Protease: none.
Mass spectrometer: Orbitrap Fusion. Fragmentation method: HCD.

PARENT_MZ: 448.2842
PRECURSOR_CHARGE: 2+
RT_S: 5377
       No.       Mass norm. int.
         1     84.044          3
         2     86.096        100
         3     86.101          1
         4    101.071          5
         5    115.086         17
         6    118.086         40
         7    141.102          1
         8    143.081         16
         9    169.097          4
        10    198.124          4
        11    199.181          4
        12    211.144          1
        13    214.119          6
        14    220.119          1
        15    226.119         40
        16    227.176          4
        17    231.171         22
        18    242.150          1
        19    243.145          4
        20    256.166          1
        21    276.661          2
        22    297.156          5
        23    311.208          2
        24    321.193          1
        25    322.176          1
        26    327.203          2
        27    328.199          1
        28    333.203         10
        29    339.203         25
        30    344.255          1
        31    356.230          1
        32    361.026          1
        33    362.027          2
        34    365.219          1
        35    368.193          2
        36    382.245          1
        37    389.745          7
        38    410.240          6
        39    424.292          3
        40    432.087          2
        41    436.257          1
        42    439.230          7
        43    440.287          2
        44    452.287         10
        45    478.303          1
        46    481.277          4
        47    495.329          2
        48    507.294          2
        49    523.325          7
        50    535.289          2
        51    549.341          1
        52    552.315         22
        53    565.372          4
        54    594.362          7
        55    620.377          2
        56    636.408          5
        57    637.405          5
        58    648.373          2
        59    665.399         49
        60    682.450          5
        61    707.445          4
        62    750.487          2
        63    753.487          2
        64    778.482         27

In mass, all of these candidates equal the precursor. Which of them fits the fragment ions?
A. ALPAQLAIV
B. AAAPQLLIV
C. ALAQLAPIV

B. Matched b and y fragment ions: 6 for A, 11 for B and 5 for C.

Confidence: firm, 99%
Annotation:
86.10: L/I immonium
665.40: b7
118.09: y1
226.12: internal-PQ
778.48: b8
339.20: internal-PQL
231.17: y2
552.32: b6
115.09: a2
143.08: b2
452.29: internal-PQLL
439.23: b5
410.24: internal-APQL
214.12: b3
101.07: Q immonium
682.45: y6
637.41: a7
297.16: internal-APQ
227.18: internal-LL
198.12: internal-PQ-28
169.10: internal-AP
565.37: internal-PQLLI
199.18: internal-LL-28
84.04: Q-17 immonium
648.37: b7-17
535.29: b6-17
368.19: internal-AAPQ
750.49: a8
753.49: y7
344.26: y3
242.15: internal-QL
141.10: internal-AP-28